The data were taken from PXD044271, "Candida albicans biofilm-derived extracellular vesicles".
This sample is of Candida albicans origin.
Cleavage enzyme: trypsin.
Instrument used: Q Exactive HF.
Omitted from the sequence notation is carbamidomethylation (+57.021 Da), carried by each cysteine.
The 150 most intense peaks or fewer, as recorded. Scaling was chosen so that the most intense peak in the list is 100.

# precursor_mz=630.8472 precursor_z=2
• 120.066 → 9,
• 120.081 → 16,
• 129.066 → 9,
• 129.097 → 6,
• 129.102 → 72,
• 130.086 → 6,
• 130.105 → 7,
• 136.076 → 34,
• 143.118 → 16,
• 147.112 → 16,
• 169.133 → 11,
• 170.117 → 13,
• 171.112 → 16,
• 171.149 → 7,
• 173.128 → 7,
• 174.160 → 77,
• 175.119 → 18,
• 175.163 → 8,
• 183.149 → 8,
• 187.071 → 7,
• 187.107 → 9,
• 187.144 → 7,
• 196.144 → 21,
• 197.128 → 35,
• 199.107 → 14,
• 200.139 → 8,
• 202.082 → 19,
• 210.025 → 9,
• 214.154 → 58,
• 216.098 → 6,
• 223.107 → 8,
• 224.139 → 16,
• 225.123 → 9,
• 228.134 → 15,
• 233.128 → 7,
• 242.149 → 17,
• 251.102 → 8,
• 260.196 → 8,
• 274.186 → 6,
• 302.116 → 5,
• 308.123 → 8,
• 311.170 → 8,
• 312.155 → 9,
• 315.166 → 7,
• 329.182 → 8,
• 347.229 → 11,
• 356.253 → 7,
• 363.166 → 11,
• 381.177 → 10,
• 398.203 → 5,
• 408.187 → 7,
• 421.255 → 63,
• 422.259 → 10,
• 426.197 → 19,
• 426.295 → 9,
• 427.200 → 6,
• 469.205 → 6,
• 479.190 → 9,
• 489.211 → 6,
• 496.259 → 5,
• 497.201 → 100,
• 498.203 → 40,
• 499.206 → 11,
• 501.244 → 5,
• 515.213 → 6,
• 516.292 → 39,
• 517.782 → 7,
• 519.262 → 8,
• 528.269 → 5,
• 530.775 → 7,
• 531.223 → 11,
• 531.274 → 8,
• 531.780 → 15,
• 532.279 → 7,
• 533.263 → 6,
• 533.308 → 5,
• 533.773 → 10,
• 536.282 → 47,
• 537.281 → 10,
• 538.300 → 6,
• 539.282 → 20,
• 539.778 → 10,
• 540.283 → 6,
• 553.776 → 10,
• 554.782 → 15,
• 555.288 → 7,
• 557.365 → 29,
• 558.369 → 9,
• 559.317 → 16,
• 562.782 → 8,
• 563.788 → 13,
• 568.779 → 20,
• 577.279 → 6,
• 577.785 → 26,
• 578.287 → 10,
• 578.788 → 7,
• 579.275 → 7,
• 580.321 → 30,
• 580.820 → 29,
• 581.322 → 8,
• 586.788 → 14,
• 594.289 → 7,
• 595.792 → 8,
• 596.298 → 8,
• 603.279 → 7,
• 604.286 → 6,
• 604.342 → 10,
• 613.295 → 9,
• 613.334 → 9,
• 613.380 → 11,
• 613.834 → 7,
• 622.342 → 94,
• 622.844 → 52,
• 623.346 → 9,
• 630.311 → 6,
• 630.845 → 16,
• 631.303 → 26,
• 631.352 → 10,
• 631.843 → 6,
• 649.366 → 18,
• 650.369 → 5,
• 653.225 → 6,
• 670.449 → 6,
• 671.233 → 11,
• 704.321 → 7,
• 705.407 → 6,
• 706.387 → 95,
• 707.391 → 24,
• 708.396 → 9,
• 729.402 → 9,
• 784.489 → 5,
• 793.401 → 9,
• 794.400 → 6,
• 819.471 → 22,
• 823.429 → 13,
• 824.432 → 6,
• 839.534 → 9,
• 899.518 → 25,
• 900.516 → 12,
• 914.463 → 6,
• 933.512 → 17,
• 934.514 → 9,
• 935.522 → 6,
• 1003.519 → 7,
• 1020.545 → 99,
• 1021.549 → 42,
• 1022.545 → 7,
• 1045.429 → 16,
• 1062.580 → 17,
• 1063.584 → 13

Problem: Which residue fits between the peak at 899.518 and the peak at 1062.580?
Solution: A gap of 163.062 fits tyrosine (Y), residue mass 163.063.

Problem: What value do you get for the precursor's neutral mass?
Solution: Mass (neutral) 1259.680 Da, computed as (m/z − 1.00728) × 2.

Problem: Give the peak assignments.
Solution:
147.112	y1
260.196	y2
347.229	y3
557.365	y5
670.449	y6
784.489	y7
899.518	y8
1062.580	y9
580.321	y10 2+
199.107	b2
704.321	b6
914.463	b8
129.102	y1-H2O
130.086	y1-NH3
171.112	a2
630.845	precursor 2+
136.076	imm(Y)
130.105	y1-H2O iso1
558.369	y5 iso1
580.820	y10 2+ iso1
581.322	y10 2+ iso2
631.352	precursor 2+ iso1
900.516	y8 iso1
1063.584	y9 iso1

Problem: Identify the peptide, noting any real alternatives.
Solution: {"TPYDNLPISLK": "99%"}

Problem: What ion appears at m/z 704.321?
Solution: Assignment for m/z 704.321: b6, i.e. the first 6 residues (TPYDNL), charge 1+.